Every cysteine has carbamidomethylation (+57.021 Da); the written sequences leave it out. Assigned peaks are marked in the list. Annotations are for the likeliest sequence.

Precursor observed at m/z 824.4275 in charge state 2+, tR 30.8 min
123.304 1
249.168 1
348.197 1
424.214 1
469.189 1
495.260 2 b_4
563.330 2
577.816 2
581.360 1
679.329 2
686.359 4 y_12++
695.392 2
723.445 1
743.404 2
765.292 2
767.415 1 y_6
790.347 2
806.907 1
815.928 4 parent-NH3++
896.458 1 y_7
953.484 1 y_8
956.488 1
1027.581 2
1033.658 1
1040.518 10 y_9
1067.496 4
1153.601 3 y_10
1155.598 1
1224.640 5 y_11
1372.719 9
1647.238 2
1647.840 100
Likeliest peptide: YLFALSGENHDILR (0.99)
Chemical formula: C75H114N20O22 | Calculated mass: 1646.8417 Da | Precursor mass error: -0.7 ppm | Intensity explained: 18% | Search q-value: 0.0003 | Source protein: Necrosis inducing protein NPP1 type (AM587_10006064, W2HPT2) | Protein positions: 336-349 | Organism: Phytophthora nicotianae | Residues whose order the peaks leave open: Y1-L2, N9-R14

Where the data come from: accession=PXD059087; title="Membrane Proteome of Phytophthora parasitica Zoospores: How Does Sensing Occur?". The sample comes from Phytophthora nicotianae. Recorded for this sample: material: zoospore flagella membrane fraction; time: zoospore stage; medium: V8 liquid medium, then 2% water agar for 7 days, zoospores released in water; extract: membrane-enriched (Mem-PER), SDS-PAGE gel band in-gel tryptic digest. enzyme=trypsin. The spectra were recorded on timsTOF Pro.